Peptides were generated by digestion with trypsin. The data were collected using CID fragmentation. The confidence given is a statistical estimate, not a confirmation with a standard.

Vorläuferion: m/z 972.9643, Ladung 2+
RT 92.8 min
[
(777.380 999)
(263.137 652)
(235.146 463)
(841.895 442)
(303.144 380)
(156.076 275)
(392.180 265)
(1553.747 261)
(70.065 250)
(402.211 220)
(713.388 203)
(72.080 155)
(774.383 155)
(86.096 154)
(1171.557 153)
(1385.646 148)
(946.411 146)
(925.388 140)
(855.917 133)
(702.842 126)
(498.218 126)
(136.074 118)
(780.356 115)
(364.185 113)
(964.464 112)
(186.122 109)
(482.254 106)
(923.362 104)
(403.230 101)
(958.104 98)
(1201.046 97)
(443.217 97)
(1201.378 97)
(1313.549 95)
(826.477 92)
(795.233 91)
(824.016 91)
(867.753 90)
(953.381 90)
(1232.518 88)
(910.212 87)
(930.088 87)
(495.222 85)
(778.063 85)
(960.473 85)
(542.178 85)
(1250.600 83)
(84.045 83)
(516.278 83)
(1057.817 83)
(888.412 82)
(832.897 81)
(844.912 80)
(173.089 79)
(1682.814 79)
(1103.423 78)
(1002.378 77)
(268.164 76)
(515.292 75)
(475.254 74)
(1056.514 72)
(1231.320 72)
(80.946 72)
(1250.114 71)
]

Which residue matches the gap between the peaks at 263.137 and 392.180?
Subtraction gives 129.043, which matches the residue mass of glutamate (E) (129.043).

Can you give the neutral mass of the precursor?
Subtract 1.00728 from the m/z and multiply the result by 2: 1943.914 Da.

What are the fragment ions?
* 156.076 = y1
* 303.144 = y2
* 402.211 = y3
* 515.292 = y4
* 713.388 = y6
* 826.477 = y7
* 1171.557 = y10
* 1385.646 = y12
* 1553.747 = y14
* 777.380 = y14++
* 1682.814 = y15
* 841.895 = y15++
* 263.137 = b2
* 392.180 = b3
* 1232.518 = b11
* 832.897 = y15-H2O++
* 235.146 = a2
* 364.185 = a3
* 964.464 = precursor-NH3++
* 498.218 = int. PADVD
* 70.065 = immonium P
* 72.080 = immonium V
* 84.045 = immonium E-H2O
* 86.096 = immonium L/I
* 136.074 = immonium Y

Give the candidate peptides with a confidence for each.
VYEPADVDDDLPTLVFH
Reliability: 99%

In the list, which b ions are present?
b2, b3 and b11.